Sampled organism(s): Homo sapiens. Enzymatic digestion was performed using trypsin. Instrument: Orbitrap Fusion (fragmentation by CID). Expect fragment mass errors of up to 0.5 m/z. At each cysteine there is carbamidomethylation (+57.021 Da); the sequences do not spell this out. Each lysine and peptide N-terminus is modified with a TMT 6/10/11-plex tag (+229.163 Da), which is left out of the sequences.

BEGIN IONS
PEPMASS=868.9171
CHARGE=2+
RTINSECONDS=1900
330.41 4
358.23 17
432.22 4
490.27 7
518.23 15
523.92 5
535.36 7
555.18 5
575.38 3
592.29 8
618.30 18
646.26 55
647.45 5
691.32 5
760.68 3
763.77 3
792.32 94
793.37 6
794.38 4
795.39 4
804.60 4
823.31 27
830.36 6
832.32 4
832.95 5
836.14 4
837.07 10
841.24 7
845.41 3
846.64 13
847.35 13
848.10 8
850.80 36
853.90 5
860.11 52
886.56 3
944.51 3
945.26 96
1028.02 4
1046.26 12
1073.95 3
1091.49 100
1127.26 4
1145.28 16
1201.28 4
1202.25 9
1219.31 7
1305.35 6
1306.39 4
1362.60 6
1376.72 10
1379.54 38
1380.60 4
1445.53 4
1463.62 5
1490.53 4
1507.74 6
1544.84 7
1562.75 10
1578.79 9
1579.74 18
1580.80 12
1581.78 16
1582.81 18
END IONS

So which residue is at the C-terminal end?
Arginine (R)

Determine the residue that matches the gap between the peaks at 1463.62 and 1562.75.
Taking the difference yields 99.13, in agreement with valine (V), residue mass 99.07.

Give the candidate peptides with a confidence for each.
QCQPSDTVCASVR
Match confidence: 99%

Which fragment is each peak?
b1 358.23, y4 432.22, a2 490.27, b2 518.23, y5 592.29, a3 618.30, b3 646.26, b3 isotope 647.45, y6 691.32, y7 792.32, y7 isotope 793.37, b5 830.36, parent-H2O^2+ 860.11, b6 945.26, y10 1091.49, y12-NH3 1362.60, b10 1376.72, y12 1379.54, y12 isotope 1380.60, b11-H2O 1445.53, b11 1463.62, b12 1562.75

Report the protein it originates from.
Lymphocyte antigen 6H (LY6H, O94772), residues 44 to 56.

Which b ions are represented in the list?
b1, b2, b3, b5, b6, b10, b11 and b12.